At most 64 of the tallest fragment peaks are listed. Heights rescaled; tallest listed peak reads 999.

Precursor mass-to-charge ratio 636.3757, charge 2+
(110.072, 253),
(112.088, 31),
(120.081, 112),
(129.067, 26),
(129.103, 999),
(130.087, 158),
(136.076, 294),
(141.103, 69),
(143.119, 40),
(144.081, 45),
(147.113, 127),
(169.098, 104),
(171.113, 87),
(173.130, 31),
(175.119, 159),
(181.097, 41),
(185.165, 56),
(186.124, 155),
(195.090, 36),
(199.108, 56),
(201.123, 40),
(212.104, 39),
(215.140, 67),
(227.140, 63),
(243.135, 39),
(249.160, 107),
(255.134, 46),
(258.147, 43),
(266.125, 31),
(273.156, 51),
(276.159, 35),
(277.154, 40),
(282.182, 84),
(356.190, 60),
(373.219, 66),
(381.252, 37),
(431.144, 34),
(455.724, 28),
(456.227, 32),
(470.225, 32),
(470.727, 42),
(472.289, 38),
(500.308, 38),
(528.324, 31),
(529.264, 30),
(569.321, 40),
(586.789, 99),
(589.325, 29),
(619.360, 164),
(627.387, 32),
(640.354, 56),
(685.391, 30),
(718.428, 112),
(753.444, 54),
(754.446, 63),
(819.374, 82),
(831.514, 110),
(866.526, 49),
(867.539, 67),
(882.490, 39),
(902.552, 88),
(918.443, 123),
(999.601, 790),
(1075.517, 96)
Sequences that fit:
* SGKPALVFVPTR (almost certain)
Modified residues: none; Monoisotopic mass: 1270.7398 Da; Precursor error: -2.3 ppm; Intensity explained: 33%; Bond coverage: 8 of 11; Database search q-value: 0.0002; Neutral mass: 1270.737 Da
Peak annotations: y9 at 999.60, y5 at 619.36, y1 at 175.12, y6 at 718.43, imm. F at 120.08, y7 at 831.51, y8 at 902.55, PAL internal at 282.18, y3 at 373.22, y3-NH3 at 356.19, b3 at 273.16, y9++ at 500.31, y4 at 472.29, PALV internal at 381.25, PALVFV internal at 627.39, imm. R-NH3 at 112.09, PALVF internal at 528.32

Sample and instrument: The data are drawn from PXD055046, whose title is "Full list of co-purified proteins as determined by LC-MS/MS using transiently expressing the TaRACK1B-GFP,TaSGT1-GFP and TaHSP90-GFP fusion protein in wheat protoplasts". The biological source of the sample is Triticum aestivum. Conditions of this sample: material: protoplasts; genotype: transient expression of TaSGT1-GFP; treatment: bait TaSGT1-GFP; time: 16 h after transfection; extract: immunoprecipitation eluate. The protease here was trypsin. Dissociation method: HCD.